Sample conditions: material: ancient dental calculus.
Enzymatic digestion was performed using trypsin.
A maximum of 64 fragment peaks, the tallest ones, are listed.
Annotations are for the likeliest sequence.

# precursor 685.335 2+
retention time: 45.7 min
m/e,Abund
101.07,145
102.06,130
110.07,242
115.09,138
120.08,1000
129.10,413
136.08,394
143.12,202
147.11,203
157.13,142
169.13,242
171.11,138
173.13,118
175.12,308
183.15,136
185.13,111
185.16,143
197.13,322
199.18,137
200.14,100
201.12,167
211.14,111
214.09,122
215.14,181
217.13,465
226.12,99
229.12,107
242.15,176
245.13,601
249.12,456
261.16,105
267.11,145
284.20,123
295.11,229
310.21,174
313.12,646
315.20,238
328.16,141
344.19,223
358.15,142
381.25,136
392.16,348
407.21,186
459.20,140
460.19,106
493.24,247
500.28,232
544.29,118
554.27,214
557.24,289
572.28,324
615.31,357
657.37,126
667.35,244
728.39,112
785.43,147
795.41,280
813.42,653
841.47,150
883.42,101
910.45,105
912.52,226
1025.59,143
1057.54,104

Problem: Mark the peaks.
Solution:
y2+ +M(ox)F	313.12
y3+ +F	460.19
y4+ +P	557.24
b3+ +YGH	358.15
b4+ +T	459.20
b5+ +L	572.28
b7+ +IQ	813.42
b7++	407.21
b9+ +PF	1057.54
y2-CH4SO+	249.12
y2-H2O+	295.11
y4-CH4SO+	493.24
b5-H2O+	554.27
b6-H2O+	667.35
b7-H2O+	795.41
a5+	544.29
a7+	785.43
internal PFM(ox)	392.16
imm(Q)	101.07
imm(H)	110.07
imm(F)	120.08
imm(Y)	136.08

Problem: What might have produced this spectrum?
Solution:
* YGHTLIQPFM(ox)F [0.99]